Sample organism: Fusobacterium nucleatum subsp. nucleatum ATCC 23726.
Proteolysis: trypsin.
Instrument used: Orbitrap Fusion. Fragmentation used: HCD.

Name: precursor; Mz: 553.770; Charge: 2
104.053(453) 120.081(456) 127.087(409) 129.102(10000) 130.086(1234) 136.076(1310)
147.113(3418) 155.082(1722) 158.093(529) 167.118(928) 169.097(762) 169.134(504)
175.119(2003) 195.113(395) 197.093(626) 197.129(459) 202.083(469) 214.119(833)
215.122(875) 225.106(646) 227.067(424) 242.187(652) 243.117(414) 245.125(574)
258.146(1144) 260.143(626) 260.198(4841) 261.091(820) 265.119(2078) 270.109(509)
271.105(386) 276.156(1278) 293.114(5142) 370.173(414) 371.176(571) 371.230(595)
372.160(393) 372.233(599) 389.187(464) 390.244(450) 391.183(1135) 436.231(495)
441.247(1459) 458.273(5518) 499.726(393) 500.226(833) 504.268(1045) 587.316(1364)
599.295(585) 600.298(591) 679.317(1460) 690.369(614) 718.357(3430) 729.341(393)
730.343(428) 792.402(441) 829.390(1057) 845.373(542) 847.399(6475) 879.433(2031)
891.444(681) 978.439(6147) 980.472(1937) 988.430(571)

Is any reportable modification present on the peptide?
Nope.

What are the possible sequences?
1) KMEMEPVSR, almost certain

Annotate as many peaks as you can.
175.12: y(1) +R
458.27: y(4) +PVS
587.32: y(5) +E
718.36: y(6) +M
847.40: y(7) +E
978.44: y(8) +M
260.14: b(2) +KM
389.19: b(3) +E
158.09: y(1)-NH3
245.13: y(2)-NH3
441.25: y(4)-NH3
829.39: y(7)-H2O
243.12: b(2)-NH3
371.18: b(3)-H2O
372.16: b(3)-NH3
104.05: imm. M

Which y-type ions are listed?
y1, y4, y5, y6, y7 and y8.

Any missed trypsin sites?
Cleavage was missed after K1, for a total of 1.